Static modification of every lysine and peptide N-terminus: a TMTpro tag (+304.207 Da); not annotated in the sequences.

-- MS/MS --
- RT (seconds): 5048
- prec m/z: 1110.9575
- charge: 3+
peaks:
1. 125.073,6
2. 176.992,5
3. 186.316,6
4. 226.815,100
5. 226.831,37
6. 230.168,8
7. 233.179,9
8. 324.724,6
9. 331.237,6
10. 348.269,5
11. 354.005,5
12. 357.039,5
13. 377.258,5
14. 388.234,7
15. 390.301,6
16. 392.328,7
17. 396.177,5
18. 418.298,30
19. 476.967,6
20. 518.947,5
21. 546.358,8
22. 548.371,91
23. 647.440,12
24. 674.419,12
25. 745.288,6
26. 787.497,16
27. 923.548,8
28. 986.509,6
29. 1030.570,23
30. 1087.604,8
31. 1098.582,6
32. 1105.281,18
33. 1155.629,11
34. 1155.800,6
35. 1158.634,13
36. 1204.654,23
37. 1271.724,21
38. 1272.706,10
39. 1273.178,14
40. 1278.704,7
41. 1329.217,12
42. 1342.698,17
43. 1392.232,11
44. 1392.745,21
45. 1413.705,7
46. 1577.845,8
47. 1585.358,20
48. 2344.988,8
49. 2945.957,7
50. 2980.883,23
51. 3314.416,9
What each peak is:
390.301  a1
418.298  b1
546.358  b2
548.371  y2
647.440  y3
674.419  b3
787.497  b4
923.548  y5
1030.570  y15++
1087.604  b8
1098.582  b18++
1105.281  precursor-NH3+++
1158.634  b9
1204.654  b20++
1271.724  b10
1329.217  y22++
1342.698  b22++
1392.232  b23++
1392.745  b23++ M+1
Top hit: LQQLGGGEAIPLEGREENIVFEVPK - probable, 90%
Formula: C137[13C]14H246N34[15N]4O45
Explained intensity: 49%
Order taken from the database: G5-E8, P11-N18, I19-V20, F21-E22, P24-K25

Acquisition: The proteins were cleaved with trypsin. These spectra were measured on Orbitrap Fusion Lumos.